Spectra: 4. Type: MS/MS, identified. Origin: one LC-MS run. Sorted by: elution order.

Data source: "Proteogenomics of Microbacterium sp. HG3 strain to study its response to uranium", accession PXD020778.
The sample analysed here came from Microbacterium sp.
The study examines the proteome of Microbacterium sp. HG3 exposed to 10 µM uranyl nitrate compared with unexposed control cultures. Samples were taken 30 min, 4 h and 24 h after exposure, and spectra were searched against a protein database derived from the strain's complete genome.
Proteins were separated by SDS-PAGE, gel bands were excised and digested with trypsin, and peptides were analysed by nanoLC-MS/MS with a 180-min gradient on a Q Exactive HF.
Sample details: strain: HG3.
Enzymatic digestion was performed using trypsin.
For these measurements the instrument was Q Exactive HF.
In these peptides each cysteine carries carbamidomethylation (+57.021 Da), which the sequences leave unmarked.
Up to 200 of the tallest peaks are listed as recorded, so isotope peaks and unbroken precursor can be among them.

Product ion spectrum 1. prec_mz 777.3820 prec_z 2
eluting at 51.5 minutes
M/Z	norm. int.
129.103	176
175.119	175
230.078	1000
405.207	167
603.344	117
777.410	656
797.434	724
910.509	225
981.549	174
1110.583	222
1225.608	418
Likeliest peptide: DNVDEAIGHVVTER, probability 0.99
Calculated monoisotopic mass: 1552.7481 Da
Residues whose order the peaks leave open: D1-N2, G8-H9, T12-E13
Annotated peaks:
y1+: 175.119
b2+: 230.078
y3+: 405.207
y5+: 603.344
y7+: 797.434
y8+: 910.509
y9+: 981.549
y10+: 1110.583
y11+: 1225.608

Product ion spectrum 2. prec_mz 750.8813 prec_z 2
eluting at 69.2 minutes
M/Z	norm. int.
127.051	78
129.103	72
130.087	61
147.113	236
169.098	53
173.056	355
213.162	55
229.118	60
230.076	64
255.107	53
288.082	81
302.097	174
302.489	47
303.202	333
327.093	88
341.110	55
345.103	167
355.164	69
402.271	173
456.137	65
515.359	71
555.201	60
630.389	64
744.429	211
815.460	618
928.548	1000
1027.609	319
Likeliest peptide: GDGDEVLANDLVGVK, probability 0.99
Calculated monoisotopic mass: 1499.7468 Da
Residues whose order the peaks leave open: G1-D2, G13-V14
Annotated peaks:
y1-H2O+: 129.103
y1-NH3+: 130.087
y1+: 147.113
b2+: 173.056
int. EV: 229.118
b3+: 230.076
int. DGD: 288.082
int. GDE: 302.097
y3+: 303.202
b4-H2O+: 327.093
b4+: 345.103
y4+: 402.271
b5-H2O+: 456.137
y5+: 515.359
b6-H2O+: 555.201
y6+: 630.389
y7+: 744.429
y8+: 815.460
y9+: 928.548
y10+: 1027.609

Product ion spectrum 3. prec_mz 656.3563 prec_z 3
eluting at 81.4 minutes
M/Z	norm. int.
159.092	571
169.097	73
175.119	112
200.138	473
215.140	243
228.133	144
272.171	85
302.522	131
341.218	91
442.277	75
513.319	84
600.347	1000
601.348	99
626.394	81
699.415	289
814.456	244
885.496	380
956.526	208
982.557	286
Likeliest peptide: NLLANAAQSQAWVPSIQR, probability 0.90
Calculated monoisotopic mass: 1966.0385 Da
Residues whose order the peaks leave open: N1-L2, A4-Q10, P14-Q17
Annotated peaks:
imm W: 159.092
y1+: 175.119
a2+: 200.138
b2+: 228.133
b3+: 341.218
y5+: 600.347
y5+ M+1: 601.348
y6+: 699.415
y7+: 885.496
y8+: 956.526

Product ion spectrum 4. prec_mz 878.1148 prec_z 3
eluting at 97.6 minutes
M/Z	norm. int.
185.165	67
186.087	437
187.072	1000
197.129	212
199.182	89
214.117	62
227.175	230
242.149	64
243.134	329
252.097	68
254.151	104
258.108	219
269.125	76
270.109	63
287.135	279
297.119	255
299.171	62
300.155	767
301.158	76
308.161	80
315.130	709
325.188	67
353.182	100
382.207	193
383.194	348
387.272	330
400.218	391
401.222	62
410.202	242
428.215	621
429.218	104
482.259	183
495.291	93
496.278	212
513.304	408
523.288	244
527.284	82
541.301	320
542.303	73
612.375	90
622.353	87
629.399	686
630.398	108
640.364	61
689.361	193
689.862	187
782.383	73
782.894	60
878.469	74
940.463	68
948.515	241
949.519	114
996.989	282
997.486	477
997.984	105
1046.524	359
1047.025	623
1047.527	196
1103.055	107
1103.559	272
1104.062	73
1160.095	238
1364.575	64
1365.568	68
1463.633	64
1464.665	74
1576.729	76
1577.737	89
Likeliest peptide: GAGELLVNSIDADGTRDGFDLELVR, probability 0.90
Calculated monoisotopic mass: 2631.3140 Da
Residues whose order the peaks leave open: G1-G3, N8-D13, G14-D17, G18-D20, L21-E22, L23-R25
Annotated peaks:
b3+: 186.087
int. AGE: 258.108
a4+: 287.135
b4-H2O+: 297.119
int. GEL: 300.155
int. GEL M+1: 301.158
b4+: 315.130
y3+: 387.272
a5+: 400.218
a5+ M+1: 401.222
b5-H2O+: 410.202
b5+: 428.215
b5+ M+1: 429.218
a6+: 513.304
b6-H2O+: 523.288
b6+: 541.301
b6+ M+1: 542.303
y5-NH3+: 612.375
b7-H2O+: 622.353
y5+: 629.399
y5+ M+1: 630.398
b7+: 640.364
y12++: 689.361
y12++ M+1: 689.862
y8+: 948.515
y8+ M+1: 949.519
y18++: 996.989
y18++ M+1: 997.486
y18++ M+2: 997.984
y19++: 1046.524
y19++ M+1: 1047.025
y19++ M+2: 1047.527
y20++: 1103.055
y20++ M+1: 1103.559
y20++ M+2: 1104.062